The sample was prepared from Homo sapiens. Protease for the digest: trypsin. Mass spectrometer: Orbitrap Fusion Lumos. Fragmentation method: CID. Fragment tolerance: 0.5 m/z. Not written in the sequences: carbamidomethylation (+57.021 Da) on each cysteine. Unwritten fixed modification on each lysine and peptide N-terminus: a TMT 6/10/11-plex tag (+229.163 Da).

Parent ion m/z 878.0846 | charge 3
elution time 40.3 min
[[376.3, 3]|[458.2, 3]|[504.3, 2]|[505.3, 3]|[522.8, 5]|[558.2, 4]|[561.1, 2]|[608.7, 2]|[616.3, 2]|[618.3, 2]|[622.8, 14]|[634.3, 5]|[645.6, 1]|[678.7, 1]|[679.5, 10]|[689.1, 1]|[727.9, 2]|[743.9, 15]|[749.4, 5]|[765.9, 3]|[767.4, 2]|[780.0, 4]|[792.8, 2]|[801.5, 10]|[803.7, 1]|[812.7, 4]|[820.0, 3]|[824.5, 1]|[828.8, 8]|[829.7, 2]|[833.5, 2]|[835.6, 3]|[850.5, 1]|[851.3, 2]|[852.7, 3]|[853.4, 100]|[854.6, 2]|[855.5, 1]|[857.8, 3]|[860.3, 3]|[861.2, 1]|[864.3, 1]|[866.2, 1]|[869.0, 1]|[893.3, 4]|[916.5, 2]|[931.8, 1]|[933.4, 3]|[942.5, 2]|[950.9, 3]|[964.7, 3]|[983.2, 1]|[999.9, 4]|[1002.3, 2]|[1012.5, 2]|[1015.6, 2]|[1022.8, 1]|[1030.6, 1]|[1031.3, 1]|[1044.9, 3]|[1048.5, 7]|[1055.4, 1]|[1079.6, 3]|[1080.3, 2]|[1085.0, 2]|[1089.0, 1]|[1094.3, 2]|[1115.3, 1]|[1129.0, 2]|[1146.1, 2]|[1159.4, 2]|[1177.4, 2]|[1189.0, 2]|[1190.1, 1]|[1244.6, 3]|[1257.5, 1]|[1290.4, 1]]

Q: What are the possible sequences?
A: KGAAEEAELEDS(+79.97)DDEEK (very strong, 99%)

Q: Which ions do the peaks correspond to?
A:
| m/z | ion |
|---|---|
| 743.9 | b10²⁺ |
| 622.8 | b8²⁺ |
| 801.5 | b11²⁺ |
| 679.5 | b9²⁺ |
| 1048.5 | y7-H3PO4 |
| 749.4 | y4 |
| 522.8 | b6²⁺ |
| 893.3 | b13-H3PO4²⁺ |
| 999.9 | b14²⁺ |
| 376.3 | y1 |
| 505.3 | y2 |
| 933.4 | y6-H3PO4 |
| 1244.6 | b8 |
| 1177.4 | y8-H3PO4 |